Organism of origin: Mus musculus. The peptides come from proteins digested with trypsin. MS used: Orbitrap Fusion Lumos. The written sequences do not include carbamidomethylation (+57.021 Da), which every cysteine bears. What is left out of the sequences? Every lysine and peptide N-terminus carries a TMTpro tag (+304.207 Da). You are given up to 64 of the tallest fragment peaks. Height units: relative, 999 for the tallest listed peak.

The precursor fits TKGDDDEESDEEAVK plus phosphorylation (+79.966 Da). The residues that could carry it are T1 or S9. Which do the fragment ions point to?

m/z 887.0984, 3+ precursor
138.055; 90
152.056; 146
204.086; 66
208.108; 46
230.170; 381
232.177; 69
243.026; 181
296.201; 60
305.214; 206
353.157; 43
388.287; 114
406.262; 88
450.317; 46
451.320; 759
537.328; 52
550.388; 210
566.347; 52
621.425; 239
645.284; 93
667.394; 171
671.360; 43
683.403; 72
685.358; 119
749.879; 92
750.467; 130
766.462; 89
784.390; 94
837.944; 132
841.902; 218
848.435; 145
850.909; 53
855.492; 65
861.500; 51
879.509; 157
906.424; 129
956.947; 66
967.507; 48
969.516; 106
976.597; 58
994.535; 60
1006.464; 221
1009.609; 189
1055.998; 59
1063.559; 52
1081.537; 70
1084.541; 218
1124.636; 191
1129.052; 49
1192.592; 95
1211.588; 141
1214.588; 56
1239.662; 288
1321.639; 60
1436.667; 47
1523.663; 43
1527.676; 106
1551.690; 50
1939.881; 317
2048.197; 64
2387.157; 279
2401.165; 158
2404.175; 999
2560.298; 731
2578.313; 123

Looking at b1 at 406.262, b7++ at 685.358 and b8++ at 749.879, the match is with S9, not with T1. S9 is the site: TKGDDDEES[+79.9663]DEEAVK.

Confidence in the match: 0.99
Matched peaks:
305.214  cleaved tag
406.262  b1
451.320  y1
550.388  y2
621.425  y3
685.358  b7++
749.879  b8++
750.467  y4
784.390  b9-H3PO4++
841.902  b10-H3PO4++
861.500  y5-H2O
879.509  y5
906.424  b11-H3PO4++
994.535  y6
1006.464  b13-H3PO4++
1055.998  b14-H3PO4++
1063.559  y7-H3PO4
1192.592  y8-H3PO4
1321.639  y9-H3PO4
1436.667  y10-H3PO4
1551.690  y11-H3PO4